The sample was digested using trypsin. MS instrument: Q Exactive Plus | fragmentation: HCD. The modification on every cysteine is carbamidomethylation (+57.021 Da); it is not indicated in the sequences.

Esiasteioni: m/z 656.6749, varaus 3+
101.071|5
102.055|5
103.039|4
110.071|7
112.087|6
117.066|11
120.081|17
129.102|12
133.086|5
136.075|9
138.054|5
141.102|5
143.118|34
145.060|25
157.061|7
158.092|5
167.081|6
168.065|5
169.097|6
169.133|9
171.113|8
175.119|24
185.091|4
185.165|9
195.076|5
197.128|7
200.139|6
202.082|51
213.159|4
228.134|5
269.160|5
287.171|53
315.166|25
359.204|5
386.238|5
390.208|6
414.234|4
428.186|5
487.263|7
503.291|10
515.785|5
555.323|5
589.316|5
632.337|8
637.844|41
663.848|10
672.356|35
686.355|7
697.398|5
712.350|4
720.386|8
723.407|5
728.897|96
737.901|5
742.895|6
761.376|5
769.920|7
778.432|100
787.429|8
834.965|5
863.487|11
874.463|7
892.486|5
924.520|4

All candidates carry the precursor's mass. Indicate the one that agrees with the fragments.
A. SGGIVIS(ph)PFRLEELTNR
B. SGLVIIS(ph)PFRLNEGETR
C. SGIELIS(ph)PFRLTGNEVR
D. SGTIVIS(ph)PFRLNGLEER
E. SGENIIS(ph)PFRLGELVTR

A fits best.

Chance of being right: 0.90
What each peak is:
175.119  y(1)
390.208  y(3)
503.291  y(4)
632.337  y(5)
761.376  y(6)
874.463  y(7)
515.785  y(8)^2
589.316  y(9)^2
637.844  y(10)^2
145.060  b(2)
202.082  b(3)
315.166  b(4)
414.234  b(5)
158.092  y(1)-NH3
672.356  y(11)-H3PO4^2
728.897  y(12)-H3PO4^2
778.432  y(13)-H3PO4^2
834.965  y(14)-H3PO4^2
863.487  y(15)-H3PO4^2
555.323  b(11)-H3PO4^2
117.066  a(2)
287.171  a(4)
386.238  a(5)
143.118  GI-CO internal
171.113  GI internal
185.165  IV-CO internal
213.159  IV internal
228.134  GGI internal
102.055  imm E
112.087  imm R-NH3
120.081  imm F